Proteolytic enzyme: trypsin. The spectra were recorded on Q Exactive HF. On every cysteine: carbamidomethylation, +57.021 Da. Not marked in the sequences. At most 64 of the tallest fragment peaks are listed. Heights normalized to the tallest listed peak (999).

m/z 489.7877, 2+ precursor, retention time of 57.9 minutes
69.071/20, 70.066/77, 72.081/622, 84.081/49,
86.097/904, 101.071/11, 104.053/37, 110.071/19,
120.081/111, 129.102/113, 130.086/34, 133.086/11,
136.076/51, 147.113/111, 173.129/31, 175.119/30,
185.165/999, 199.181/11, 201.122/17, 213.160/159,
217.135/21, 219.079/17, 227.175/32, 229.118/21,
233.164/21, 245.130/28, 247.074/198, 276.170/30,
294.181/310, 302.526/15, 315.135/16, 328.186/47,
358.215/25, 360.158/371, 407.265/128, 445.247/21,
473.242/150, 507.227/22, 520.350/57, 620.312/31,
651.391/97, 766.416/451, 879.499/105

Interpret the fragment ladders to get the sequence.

For precursor m/z 489.7877 and charge 2+: neutral mass 977.561 Da.

y ladder, read from the C-terminal end, beginning with water plus a proton (19.018):
y1 147.113: +128.095 = K
y2 294.181: +147.068 = F
y3 407.265: +113.084 = L/I
y4 520.350: +113.085 = L/I
y5 651.391: +131.041 = M
y6 766.416: +115.025 = D
y7 879.499: +113.083 = L/I
Beyond the last y ion, up to the whole peptide (MH+): 99.07 = V

In the b series, reading runs from the N-terminus and begins at a proton (1.007):
b2 213.160: +212.153 = possibly L/I + V
b3 328.186: +115.026 = D

The spectrum matches VIDMLLFK, whose calculated mass is 977.562 Da. Caveat: nothing in these steps tells L from I.

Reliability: 0.99
Fragment annotation: y1 147.113 | y2 294.181 | y3 407.265 | y4 520.350 | y5 651.391 | y6 766.416 | y7 879.499 | b2 213.160 | b3 328.186 | y1-18 129.102 | y1-17 130.086 | y2-18 276.170 | a2 185.165 | LL-28 internal 199.181 | ID-28 internal 201.122 | ML-28 internal 217.135 | DM-28 internal 219.079 | LL internal 227.175 | ID internal 229.118 | ML internal 245.130 | DM internal 247.074 | MLL internal 358.215 | IDM internal 360.158 | IDML internal 473.242 | Imm-V 72.081 | Imm-K-17 84.081 | Imm-L/I 86.097 | Imm-M 104.053 | Imm-F 120.081